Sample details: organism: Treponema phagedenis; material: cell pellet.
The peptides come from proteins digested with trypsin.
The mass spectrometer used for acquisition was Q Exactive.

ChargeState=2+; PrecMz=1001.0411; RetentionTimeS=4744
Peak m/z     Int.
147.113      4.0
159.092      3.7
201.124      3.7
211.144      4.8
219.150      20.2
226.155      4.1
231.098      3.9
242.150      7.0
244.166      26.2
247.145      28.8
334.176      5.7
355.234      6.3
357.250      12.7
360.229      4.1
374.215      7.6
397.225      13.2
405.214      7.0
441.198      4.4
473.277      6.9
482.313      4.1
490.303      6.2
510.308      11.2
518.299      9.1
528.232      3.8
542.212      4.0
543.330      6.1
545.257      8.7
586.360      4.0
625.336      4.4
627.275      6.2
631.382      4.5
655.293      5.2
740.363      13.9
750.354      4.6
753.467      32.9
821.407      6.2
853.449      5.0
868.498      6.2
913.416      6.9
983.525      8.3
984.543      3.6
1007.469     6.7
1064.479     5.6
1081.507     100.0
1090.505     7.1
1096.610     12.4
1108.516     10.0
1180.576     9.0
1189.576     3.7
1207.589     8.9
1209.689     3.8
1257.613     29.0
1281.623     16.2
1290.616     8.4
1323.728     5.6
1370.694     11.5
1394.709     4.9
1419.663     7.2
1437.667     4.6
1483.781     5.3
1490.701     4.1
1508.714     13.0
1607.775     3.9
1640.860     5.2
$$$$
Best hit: YLGALILPDEAELQAWAK (prob. 90%); else VFISTENLIDDPLWLPK as its M+1 isotope (prob. 5%)
Modifications: none
Monoisotopic mass: 2000.0619 Da
Cleavages seen: 6 of 17
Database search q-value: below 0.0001
Measured neutral mass: 2000.068 Da
Explained peaks for the leading candidate: 147.11 [y1], 159.09 [immonium W], 201.12 [y2-NH3], 334.18 [b3], 405.21 [b4], 490.30 [a5], 518.30 [b5], 631.38 [b6], 1257.61 [y11], 1370.69 [y12], 1483.78 [y13]
Probably mixed in: KTAEDYLGETVTEAVITVPAYFNDAQR/3 at m/z 1001.17, with 374.22 [y3], 545.26 [b5], 750.35 [y6], 821.41 [b7], 913.42 [y7], 1007.47 [b9], 1081.51 [y9], 1108.52 [b10], 1180.58 [y10], 1207.59 [b11], 1281.62 [y11], 1394.71 [y12], 1508.71 [b14], 1607.78 [b15]